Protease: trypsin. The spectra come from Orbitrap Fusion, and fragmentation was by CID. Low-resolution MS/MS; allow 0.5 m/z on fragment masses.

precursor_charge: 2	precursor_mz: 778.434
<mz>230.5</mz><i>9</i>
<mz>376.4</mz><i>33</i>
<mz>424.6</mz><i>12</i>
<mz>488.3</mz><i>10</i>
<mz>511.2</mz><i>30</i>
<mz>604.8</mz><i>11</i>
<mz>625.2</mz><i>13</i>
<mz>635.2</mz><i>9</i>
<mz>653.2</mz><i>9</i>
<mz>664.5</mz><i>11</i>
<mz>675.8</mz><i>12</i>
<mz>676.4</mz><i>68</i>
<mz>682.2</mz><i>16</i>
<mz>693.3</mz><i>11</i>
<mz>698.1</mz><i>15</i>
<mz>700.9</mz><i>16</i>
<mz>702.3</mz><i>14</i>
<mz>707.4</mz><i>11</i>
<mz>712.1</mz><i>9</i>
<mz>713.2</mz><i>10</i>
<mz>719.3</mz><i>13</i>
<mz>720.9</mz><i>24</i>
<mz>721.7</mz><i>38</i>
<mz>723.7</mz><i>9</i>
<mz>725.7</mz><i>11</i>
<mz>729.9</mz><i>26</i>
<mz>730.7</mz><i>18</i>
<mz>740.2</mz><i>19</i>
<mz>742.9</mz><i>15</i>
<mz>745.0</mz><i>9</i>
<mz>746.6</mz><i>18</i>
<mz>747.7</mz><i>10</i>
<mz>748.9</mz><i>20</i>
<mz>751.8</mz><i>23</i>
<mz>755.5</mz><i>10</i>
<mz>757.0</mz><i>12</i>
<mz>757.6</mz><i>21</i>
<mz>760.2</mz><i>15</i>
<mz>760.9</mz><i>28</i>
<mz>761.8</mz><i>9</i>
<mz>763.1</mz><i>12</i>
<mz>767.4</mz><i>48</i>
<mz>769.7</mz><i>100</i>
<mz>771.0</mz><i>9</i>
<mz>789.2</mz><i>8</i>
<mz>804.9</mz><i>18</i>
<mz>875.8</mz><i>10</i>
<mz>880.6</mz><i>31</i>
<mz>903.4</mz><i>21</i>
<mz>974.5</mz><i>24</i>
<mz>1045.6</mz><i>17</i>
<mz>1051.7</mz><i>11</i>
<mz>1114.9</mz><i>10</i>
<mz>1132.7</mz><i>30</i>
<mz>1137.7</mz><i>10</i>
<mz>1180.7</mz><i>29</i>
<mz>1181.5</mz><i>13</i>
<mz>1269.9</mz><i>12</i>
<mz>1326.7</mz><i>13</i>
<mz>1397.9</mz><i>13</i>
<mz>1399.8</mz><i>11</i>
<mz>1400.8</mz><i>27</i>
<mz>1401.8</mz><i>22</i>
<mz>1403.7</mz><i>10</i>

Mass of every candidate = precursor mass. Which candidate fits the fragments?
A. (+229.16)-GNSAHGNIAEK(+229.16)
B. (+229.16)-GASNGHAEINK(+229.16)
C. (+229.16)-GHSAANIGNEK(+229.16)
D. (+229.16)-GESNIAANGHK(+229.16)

C fits best.

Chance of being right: 99%
Peak assignments: 376.4 (y1), 511.2 (b3), 653.2 (b5), 676.4 (y4), 767.4 (b6), 769.7 (precursor-H2O(2+)), 880.6 (b7), 903.4 (y6), 974.5 (y7), 1045.6 (y8), 1051.7 (b9), 1132.7 (y9), 1180.7 (b10), 1269.9 (y10)